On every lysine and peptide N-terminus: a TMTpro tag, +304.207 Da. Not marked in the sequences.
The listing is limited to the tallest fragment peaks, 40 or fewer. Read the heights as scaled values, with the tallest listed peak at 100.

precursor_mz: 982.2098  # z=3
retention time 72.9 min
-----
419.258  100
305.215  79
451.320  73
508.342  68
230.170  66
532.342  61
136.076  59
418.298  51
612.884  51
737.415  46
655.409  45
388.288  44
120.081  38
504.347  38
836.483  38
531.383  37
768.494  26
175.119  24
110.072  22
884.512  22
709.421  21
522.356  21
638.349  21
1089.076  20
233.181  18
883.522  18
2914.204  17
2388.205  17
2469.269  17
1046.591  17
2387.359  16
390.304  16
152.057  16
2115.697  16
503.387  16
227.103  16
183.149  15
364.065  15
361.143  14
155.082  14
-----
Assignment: NLPYKITAEEMYDIFGK - near certain, 99%
Elemental formula: C118[13C]21H217N23[15N]6O37S
Theoretical neutral mass: 2943.6238 Da
Matched intensity: 54%
Bond coverage: 10 of 16
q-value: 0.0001
Order taken from the database: P3-K5, I6-E10
Ions assigned:
-----
419.258  100 b1
305.215  79 cleaved tag
451.320  73 y1
508.342  68 y2
230.170  66 ?
532.342  61 b2
136.076  59 imm. Y
418.298  51 ?
612.884  51 b5²⁺
737.415  46 ?
655.409  45 y3
388.288  44 ?
120.081  38 imm. F
504.347  38 a2
836.483  38 ?
531.383  37 ?
768.494  26 y4
175.119  24 ?
110.072  22 ?
884.512  22 b10²⁺
709.421  21 ?
522.356  21 ?
638.349  21 ?
1089.076  20 b13²⁺
233.181  18 ?
883.522  18 y5
2914.204  17 ?
2388.205  17 ?
2469.269  17 ?
1046.591  17 y6
2387.359  16 ?
390.304  16 ?
152.057  16 ?
2115.697  16 ?
503.387  16 ?
227.103  16 ?
183.149  15 ?
364.065  15 ?
361.143  14 ?
155.082  14 ?
-----

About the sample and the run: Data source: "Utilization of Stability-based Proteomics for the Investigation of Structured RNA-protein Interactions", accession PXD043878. Sampled organism(s): Homo sapiens. Conditions of this sample: strain: LNCaP; material: nuclear lysate. Proteolysis: trypsin. Recorded with HCD fragmentation (instrument: Orbitrap Exploris 480).